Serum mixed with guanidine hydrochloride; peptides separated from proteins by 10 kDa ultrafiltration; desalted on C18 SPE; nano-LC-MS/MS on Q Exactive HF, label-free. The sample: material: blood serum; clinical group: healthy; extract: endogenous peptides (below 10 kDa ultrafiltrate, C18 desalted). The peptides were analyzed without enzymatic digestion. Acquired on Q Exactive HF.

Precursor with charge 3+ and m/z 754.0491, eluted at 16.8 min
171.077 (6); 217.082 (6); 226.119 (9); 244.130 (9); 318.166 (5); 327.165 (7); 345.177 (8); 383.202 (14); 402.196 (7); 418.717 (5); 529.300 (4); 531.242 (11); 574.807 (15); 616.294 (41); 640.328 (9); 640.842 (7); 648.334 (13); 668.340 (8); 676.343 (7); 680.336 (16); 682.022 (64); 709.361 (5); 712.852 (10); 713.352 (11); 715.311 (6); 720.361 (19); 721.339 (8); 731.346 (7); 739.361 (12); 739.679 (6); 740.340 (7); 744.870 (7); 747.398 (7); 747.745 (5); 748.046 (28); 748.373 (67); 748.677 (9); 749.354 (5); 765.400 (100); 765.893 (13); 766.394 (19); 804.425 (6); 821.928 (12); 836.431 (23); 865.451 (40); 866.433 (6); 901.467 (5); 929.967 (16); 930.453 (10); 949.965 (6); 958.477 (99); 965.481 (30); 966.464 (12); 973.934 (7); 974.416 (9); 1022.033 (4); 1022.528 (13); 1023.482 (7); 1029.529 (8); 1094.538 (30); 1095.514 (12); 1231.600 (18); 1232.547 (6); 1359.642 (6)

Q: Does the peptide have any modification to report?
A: No modifications to list.

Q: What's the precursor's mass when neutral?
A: 2259.125 Da; that is (m/z − 1.00728) times 3.

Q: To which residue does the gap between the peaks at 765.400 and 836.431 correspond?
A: The separation is 71.031, consistent with alanine (A) at residue mass 71.037.

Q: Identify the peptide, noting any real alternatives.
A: TDKGESLGIKHEEAPGHRPTT (99%)

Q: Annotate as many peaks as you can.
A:
  217.08 b2
  226.12 internal APG
  244.13 internal DK
  318.17 y3
  327.17 b3-H2O
  345.18 b3
  383.20 y7 2+
  402.20 b4
  418.72 y8 2+
  531.24 b5
  574.81 b11-H2O 2+
  616.29 y11 2+
  648.33 b12 2+
  668.34 y6
  680.34 y12 2+
  682.02 y19 3+
  712.85 b13 2+
  713.35 b7-H2O
  720.36 y20 3+
  731.35 b7
  739.36 b14-H2O 2+
  747.40 y7-H2O
  748.05 precursor-H2O 3+
  748.37 b14 2+
  765.40 y7
  821.93 y15 2+
  836.43 y8
  865.45 y16 2+
  901.47 b9
  929.97 y17 2+
  949.97 y18-NH3 2+
  958.48 y18 2+
  965.48 y9
  1022.53 y19 2+
  1094.54 y10
  1231.60 y11